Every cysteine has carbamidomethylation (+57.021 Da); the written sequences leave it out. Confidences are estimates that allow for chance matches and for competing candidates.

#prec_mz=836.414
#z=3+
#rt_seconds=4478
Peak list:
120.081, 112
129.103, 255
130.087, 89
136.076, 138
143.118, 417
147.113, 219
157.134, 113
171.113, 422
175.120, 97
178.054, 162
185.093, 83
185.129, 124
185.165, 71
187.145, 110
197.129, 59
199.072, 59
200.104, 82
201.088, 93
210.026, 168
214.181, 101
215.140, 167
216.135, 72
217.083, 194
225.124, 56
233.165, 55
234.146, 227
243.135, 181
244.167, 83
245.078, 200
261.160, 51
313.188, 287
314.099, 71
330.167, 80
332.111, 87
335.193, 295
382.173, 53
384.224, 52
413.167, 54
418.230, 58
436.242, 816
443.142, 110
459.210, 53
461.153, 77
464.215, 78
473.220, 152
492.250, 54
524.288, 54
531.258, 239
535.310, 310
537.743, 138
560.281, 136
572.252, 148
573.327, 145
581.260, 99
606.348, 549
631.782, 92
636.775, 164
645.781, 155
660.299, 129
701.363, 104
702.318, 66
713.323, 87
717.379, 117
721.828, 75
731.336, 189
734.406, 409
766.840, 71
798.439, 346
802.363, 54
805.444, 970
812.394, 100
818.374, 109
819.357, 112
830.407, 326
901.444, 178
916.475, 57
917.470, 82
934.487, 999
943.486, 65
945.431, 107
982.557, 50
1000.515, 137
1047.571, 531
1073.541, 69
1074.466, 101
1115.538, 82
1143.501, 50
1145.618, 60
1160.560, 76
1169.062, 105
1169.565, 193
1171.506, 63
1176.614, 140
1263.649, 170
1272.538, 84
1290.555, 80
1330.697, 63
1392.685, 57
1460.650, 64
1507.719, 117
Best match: VAPSKW(diox)EAVDESELEAQAVTTSK, probability 0.85
Chemical formula: C107H171N27O42; Intensity explained: 70%; Bonds covered: 18 of 22; Protein: U2 snRNP-associated SURP motif-containing protein (U2SURP, O15042); Residues: 756-778; Neutral mass: 2506.220 Da
Annotation: y9 (934.487), y8 (805.444), y4 (436.242), y6 (606.348), y10 (1047.571), b2 (171.113), a2 (143.118), y7 (734.406), b7 (830.407), y5 (535.310), y3 (335.193), internal PSK (313.188), y1-H2O (129.103), internal PSKW(diox) (531.258), y2 (234.146), y1 (147.113), internal DE (245.078), internal ES (217.083), y21++ iso1 (1169.565), internal PSKW(diox)EA (731.336), internal EL (243.135), b8 (901.444), y12 (1263.649), internal EL-CO (215.140), y11 (1176.614), b9 (1000.515), internal PSKW(diox)E (660.299), y7-NH3 (717.379), y14 (1507.719), y21++ (1169.062), b6 (701.363), b7-H2O (812.394), internal EA (201.088), y1-NH3 (130.087), internal DES (332.111), internal PS (185.093), internal AQ (200.104), b10 (1115.538), internal SEL (330.167), internal DESE (461.153), b13-H2O++ (721.828), y2-H2O (216.135), internal DES-H2O (314.099), b13 (1460.650), internal ES-H2O (199.072), y4-H2O (418.230), y9-H2O (916.475), y13 (1392.685), internal EL-H2O (225.124), b9-NH3++ (492.250), y10++ (524.288), internal ESEL (459.210), internal APSK (384.224)

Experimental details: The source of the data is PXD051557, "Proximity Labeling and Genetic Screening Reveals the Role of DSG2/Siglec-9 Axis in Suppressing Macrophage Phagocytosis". Derived from Homo sapiens. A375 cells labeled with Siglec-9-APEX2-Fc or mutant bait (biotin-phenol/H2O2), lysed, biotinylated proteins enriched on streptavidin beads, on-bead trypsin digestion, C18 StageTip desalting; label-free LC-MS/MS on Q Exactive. Recorded for this sample: strain: A375 melanoma cell line; material: cells; extract: streptavidin enrichment of biotinylated proteins. The proteins were cleaved with trypsin. Instrument = Q Exactive; fragmentation = HCD.